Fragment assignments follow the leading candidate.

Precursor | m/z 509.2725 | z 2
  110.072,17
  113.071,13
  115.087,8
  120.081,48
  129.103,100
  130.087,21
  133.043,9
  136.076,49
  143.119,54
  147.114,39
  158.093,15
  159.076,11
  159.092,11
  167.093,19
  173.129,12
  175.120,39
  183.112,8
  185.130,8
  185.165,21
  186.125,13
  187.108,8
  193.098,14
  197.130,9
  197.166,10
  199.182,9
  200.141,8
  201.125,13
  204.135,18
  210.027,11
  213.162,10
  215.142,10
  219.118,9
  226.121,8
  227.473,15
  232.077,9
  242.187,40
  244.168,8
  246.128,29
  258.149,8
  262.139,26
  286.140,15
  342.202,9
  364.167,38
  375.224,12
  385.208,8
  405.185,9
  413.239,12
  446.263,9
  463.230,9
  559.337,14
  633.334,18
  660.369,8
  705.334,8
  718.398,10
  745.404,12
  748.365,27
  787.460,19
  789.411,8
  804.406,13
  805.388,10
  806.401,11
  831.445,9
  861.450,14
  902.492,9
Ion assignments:
129.103	a1
130.087	y1-17
133.043	immonium C(cam)
147.114	y1
186.125	y2-18
187.108	y2-17
204.135	y2
242.187	a2
286.140	int. LDG
364.167	y3
385.208	b3
463.230	y4
633.334	y6
748.365	y7
861.450	y8
Peptide candidates:
1) [Carbamidomethyl]-VLDGLVC[Carbamidomethyl]GK (prob. 75%)
2) anything else (prob. 25%)

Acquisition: Proteolytic enzyme: trypsin. How were the spectra acquired? On Q Exactive HF, using HCD.